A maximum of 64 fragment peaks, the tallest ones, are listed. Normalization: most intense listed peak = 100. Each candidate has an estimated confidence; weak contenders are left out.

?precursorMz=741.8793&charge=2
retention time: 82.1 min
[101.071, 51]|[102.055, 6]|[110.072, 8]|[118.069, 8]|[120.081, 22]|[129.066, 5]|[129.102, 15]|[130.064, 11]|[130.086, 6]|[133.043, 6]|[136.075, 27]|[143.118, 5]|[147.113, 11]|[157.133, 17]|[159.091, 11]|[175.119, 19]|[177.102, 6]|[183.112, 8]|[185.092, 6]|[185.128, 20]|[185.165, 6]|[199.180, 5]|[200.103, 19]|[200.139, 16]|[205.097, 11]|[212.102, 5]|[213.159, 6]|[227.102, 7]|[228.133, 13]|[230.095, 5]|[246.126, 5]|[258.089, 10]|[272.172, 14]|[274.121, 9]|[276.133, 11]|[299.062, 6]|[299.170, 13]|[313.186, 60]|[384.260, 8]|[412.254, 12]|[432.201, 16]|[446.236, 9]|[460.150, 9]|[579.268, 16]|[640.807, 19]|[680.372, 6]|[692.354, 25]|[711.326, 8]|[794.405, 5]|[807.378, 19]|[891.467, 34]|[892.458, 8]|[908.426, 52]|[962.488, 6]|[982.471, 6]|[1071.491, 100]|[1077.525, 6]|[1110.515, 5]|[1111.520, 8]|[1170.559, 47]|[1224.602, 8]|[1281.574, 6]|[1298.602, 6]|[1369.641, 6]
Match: IAQVYTDLFC[Carbamidomethyl]PR [0.90]
Mods: carbamidomethylation on C10
Monoisotopic mass: 1481.7337 Da
Precursor error: +7.0 ppm
Share of listed intensity explained: 68%
Cleavages seen: 11 of 11
Measured neutral mass: 1481.744 Da
Annotated peaks: 101.071 imm Q, 120.081 imm F, 133.043 imm C(cam), 136.075 imm Y, 157.133 a_2, 175.119 y_1, 185.128 b_2, 200.103 int(AQ), 200.139 int(QV-CO), 228.133 int(QV), 230.095 int(C[Carbamidomethyl]P-CO), 258.089 int(C[Carbamidomethyl]P), 272.172 y_2, 299.170 int(AQV), 313.186 b_3, 384.260 a_4, 412.254 b_4, 432.201 y_3, 579.268 y_4, 640.807 y_10-H2O(2+), 692.354 y_5, 807.378 y_6, 908.426 y_7, 1071.491 y_8, 1170.559 y_9, 1298.602 y_10, 1369.641 y_11

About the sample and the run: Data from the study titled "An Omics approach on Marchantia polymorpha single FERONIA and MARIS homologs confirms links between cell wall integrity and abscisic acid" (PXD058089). Biological source: Marchantia polymorpha. The protease here was trypsin. Data were collected with HCD fragmentation on Q Exactive Plus.